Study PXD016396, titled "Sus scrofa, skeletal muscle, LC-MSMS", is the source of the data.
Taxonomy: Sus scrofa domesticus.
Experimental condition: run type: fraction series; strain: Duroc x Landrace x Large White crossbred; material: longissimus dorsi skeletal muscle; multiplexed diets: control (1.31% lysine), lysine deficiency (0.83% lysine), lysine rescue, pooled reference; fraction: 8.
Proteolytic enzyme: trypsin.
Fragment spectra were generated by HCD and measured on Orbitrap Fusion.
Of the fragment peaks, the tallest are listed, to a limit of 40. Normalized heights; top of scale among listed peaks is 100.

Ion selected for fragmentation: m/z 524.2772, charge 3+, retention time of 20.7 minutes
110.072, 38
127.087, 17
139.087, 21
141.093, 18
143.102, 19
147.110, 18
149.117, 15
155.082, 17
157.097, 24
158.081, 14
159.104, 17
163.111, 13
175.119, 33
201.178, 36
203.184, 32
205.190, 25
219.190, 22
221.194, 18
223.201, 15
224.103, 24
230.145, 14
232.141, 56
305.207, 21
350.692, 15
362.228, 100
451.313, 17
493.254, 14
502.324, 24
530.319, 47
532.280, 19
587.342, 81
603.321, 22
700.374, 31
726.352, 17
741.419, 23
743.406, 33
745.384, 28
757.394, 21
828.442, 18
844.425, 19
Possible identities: none found
Measured neutral mass: 1569.810 Da